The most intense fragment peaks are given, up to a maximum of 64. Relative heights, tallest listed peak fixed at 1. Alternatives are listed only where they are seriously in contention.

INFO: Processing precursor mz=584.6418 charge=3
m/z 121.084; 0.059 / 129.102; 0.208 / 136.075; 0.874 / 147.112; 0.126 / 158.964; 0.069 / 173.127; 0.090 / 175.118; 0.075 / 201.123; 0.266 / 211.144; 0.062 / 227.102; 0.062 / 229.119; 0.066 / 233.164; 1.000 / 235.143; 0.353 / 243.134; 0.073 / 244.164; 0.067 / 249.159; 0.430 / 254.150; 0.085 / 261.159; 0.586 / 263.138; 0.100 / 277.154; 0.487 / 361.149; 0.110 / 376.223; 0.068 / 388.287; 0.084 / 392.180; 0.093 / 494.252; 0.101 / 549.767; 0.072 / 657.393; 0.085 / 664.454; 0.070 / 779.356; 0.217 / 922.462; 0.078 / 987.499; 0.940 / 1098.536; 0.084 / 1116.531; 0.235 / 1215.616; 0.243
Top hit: LFLYVEPEDEELKK, 90%
Elemental formula: C82H126N16O26 | Calculated monoisotopic mass: 1750.9029 Da | Precursor error: +0.4 ppm | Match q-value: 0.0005 | Source protein: Protein FMP27, mitochondrial (FMP27, Q06179) | Taxon: Saccharomyces cerevisiae | Stretches of unproven order: L1-F2, L3-Y4, P7-E11, L12-K13
Marked peaks: 129.102: y_1-H2O, 136.075: immonium Y, 147.112: y_1, 201.123: internal VE-CO, 227.102: internal EP, 229.119: internal VE, 233.164: a_2, 235.143: internal YV-CO, 243.134: internal EL, 249.159: internal LY-CO, 261.159: b_2, 263.138: internal YV, 277.154: internal LY, 376.223: internal LYV, 388.287: y_3, 392.180: internal YVE, 494.252: y_8(2+), 549.767: y_9-H2O(2+), 987.499: y_8, 1098.536: y_9-H2O, 1116.531: y_9, 1215.616: y_10

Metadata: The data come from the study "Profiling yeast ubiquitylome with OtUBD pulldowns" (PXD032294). The sample comes from Saccharomyces cerevisiae. The peptides come from proteins digested with trypsin. Instrument: Q Exactive.